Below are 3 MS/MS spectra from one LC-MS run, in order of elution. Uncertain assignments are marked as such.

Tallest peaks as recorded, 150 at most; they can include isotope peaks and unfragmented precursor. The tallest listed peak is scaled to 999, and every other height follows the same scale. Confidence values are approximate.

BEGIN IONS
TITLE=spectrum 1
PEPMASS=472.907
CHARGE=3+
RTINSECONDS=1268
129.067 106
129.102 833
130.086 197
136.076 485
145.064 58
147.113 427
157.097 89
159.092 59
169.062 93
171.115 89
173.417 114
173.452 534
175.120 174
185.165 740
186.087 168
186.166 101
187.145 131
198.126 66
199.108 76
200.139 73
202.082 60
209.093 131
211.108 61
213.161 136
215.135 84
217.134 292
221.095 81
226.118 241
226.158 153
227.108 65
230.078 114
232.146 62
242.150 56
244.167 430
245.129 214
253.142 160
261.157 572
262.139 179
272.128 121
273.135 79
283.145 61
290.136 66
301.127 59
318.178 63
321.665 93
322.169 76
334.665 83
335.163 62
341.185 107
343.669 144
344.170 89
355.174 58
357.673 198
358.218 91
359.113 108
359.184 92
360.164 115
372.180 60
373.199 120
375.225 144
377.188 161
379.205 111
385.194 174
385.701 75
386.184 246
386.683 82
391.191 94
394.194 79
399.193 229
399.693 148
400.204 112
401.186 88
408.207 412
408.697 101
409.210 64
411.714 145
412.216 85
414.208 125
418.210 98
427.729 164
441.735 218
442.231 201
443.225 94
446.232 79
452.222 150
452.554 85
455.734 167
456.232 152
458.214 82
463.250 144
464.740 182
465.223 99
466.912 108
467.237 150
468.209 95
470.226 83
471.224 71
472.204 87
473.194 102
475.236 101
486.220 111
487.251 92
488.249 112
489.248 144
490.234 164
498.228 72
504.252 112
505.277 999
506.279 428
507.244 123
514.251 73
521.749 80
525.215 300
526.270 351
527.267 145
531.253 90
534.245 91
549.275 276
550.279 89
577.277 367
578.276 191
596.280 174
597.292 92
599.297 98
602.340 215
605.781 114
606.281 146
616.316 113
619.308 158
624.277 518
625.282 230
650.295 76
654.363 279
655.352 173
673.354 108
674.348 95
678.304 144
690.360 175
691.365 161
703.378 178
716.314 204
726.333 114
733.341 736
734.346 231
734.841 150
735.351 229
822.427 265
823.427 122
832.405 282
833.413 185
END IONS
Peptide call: [Acetyl]-TRNYHTLMNPK [favoured, 65%]
What each peak is:
129.102 y1-H2O
130.086 y1-NH3
136.076 Imm-Y
147.113 y1
226.158 y2-H2O
244.167 y2
245.129 y4 2+
283.145 b2-NH3
341.185 y3-NH3
357.673 b5 2+
399.193 b6-H2O 2+
399.693 b6-H2O 2+ 13C
411.714 y7-H2O 2+
412.216 y7-H2O 2+ 13C
414.208 b3
455.734 b7-H2O 2+
456.232 int(LMNP)
464.740 b7 2+
466.912 prec-H2O 3+
467.237 prec-NH3 3+
489.248 y4
521.749 b8-NH3 2+
577.277 b4
578.276 b4 13C
602.340 y5
703.378 y6
822.427 y7-H2O
823.427 y7-H2O 13C

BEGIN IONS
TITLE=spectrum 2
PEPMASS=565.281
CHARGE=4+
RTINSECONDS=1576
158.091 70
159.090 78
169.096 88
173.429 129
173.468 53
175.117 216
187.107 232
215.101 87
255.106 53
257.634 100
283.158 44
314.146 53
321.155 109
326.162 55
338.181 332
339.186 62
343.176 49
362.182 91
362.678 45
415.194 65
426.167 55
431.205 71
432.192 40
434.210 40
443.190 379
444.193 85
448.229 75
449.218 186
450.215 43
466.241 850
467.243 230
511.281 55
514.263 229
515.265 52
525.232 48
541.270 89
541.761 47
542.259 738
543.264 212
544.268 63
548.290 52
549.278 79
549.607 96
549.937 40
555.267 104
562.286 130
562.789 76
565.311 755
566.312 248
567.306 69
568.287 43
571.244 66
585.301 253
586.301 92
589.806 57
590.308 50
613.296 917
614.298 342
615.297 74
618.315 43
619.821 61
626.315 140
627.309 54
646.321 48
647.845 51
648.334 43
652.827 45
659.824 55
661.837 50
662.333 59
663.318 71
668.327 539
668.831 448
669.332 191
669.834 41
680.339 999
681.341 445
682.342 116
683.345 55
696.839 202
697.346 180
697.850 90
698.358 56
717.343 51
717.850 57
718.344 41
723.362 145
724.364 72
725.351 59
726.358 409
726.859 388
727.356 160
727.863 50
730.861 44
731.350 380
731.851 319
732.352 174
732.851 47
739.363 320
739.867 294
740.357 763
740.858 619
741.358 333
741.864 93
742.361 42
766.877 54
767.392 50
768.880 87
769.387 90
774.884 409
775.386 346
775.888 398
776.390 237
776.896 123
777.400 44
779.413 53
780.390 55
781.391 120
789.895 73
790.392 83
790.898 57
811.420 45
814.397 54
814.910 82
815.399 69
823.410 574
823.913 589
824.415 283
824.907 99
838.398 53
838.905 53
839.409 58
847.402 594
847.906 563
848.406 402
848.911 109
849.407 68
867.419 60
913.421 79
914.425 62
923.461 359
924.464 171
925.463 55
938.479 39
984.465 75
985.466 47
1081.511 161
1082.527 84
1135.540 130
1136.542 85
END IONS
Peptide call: no peptide assigned

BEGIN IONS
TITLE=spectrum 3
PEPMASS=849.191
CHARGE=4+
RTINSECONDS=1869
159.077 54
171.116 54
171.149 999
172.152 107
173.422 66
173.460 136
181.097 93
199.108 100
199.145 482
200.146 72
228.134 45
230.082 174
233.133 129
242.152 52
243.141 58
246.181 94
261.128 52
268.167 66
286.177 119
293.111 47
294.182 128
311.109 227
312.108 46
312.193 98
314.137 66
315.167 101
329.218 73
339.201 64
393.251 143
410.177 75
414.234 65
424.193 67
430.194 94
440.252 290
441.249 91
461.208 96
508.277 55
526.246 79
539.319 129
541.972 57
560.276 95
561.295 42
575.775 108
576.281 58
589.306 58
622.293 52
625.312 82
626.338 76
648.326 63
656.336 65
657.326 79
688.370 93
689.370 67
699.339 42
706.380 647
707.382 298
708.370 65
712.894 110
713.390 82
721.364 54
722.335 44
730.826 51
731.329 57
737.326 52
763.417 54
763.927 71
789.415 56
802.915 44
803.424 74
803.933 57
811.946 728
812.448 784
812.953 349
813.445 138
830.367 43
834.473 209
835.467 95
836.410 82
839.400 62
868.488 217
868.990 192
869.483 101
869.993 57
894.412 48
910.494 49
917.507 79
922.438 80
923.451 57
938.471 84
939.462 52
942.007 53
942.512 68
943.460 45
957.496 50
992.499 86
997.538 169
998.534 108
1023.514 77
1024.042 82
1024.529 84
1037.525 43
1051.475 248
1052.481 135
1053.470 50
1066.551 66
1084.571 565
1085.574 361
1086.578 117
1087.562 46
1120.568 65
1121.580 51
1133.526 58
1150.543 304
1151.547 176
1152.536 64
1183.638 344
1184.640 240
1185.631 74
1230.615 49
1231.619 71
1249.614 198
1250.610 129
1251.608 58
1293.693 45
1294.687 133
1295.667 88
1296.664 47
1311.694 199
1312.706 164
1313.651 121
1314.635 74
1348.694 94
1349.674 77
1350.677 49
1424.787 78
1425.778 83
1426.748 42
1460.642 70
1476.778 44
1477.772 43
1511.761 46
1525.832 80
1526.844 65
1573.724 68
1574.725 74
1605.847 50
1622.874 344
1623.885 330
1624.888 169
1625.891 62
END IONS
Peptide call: VVSAK[Formyl]DSNKYEVYM[Oxidation]LPTLQVSYKPTDFVK [uncertain, 50%]; else VVSAKDSNK[Formyl]YEVYM[Oxidation]LPTLQVSYKPTDFVK [uncertain, 40%]
Localization is not certain.
What each peak is (best match):
159.077 int(SA)
171.149 a2
172.152 a2 13C
181.097 int(PT-H2O)
199.108 int(PT)
199.145 b2
200.146 b2 13C
228.134 int(AK[Formyl])
233.133 int(M[Oxidation]L-CO)
242.152 int(LQ)
246.181 y2
261.128 int(M[Oxidation]L)
268.167 b3-H2O
286.177 b3
293.111 int(YE)
294.182 int(LPT-H2O)
311.109 int(YM[Oxidation])
312.193 int(LPT)
314.137 int(PTD)
315.167 int(SAK[Formyl])
339.201 b4-H2O
393.251 y3
410.177 int(VYM[Oxidation])
414.234 int(VSAK[Formyl])
424.193 int(YM[Oxidation]L)
430.194 int(SAK[Formyl]D)
440.252 int(PTLQ)
508.277 y4
539.319 int(PTLQV)
560.276 int(PTDFV)
625.312 b11 2+
657.326 b17 3+
688.370 y6-H2O
689.370 y6-H2O 13C
706.380 y6
707.382 y6 13C
712.894 y12 2+
713.390 y12 2+ 13C
763.417 y13 2+
803.424 y14-NH3 2+
811.946 y14 2+
812.448 y14 2+ 13C
812.953 y14 2+ 13C2
834.473 y7
868.488 y15 2+
868.990 y15 2+ 13C
942.007 y16 2+
942.512 y16 2+ 13C
957.496 b9
997.538 y8
998.534 y8 13C
1066.551 y9-H2O
1084.571 y9
1085.574 y9 13C
1086.578 y9 13C2
1120.568 b10
1121.580 b10 13C
1183.638 y10
1184.640 y10 13C
1249.614 b11
1250.610 b11 13C
1251.608 b11 13C2
1293.693 y11-H2O
1311.694 y11
1312.706 y11 13C
1424.787 y12
1425.778 y12 13C
1525.832 y13
1526.844 y13 13C
1605.847 y14-NH3
1622.874 y14
1623.885 y14 13C
1624.888 y14 13C2
1625.891 y14 13C3

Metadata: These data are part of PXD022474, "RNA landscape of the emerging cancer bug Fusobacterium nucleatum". Taxon: Fusobacterium nucleatum subsp. nucleatum ATCC 23726. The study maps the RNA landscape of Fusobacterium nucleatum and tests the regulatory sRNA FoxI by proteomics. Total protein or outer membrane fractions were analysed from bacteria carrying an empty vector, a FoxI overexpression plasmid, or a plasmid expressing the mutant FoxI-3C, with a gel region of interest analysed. The sample: strain: ATCC 23726. Protein cleavage by trypsin. MS2 spectra: HCD, acquired on Orbitrap Fusion.